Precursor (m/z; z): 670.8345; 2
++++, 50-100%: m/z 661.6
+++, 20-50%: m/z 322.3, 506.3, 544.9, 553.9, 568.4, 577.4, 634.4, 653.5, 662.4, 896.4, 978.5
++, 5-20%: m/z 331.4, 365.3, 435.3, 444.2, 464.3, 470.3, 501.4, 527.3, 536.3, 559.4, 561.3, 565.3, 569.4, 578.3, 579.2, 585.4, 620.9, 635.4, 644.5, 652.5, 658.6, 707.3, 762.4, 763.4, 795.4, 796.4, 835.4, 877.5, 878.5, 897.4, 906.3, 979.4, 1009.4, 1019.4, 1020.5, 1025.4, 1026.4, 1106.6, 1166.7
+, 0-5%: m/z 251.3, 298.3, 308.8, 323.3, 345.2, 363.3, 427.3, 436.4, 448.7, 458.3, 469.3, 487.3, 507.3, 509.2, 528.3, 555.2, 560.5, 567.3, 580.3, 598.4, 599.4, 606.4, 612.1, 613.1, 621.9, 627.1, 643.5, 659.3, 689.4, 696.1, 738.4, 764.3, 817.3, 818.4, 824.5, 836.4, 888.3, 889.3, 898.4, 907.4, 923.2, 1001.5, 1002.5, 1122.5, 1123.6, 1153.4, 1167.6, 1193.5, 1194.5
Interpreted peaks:
y2 +FR: 322.3
y3 +I: 435.3
y4 +A: 506.3
y5 +A: 577.4
y6 +G: 634.4
y7 +Q: 762.4
y8 +D: 877.5
y9 +T: 978.5
y10 +Q: 1106.6
y10^2+: 553.9
b3 +AYQ: 363.3
b4 +T: 464.3
b5 +D: 579.2
b6 +Q: 707.3
b7 +G: 764.3
b8 +A: 835.4
b9 +A: 906.3
b10 +I: 1019.4
b11 +F: 1166.7
y10-H2O^2+: 544.9
b3-H2O: 345.2
b5-H2O: 561.3
b6-H2O: 689.4
b8-H2O: 817.3
b9-H2O: 888.3
b10-H2O: 1001.5
precursor-H2O^2+: 661.6
y3 iso1: 436.4
y4 iso1: 507.3
y5 iso1: 578.3
b5 iso1: 580.3
y7 iso1: 763.4
b8 iso1: 836.4
y8 iso1: 878.5
b9 iso1: 907.4
y9 iso1: 979.4
b10 iso1: 1020.5
b11 iso1: 1167.6
Peptide call: AYQTDQGAAIFR (high)
Elemental formula: C59H89N17O19 | Theoretical neutral mass: 1339.6521 Da | Cleavages seen: 10 of 11 | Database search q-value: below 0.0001 | Measured neutral mass: 1339.654 Da

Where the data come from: Organisms in this study: Bathymodiolus thermophilus and Bathymodiolus azoricus. Conditions of this sample: material: gill tissue. Digestion: trypsin. Expect fragment mass errors of up to 0.5 m/z.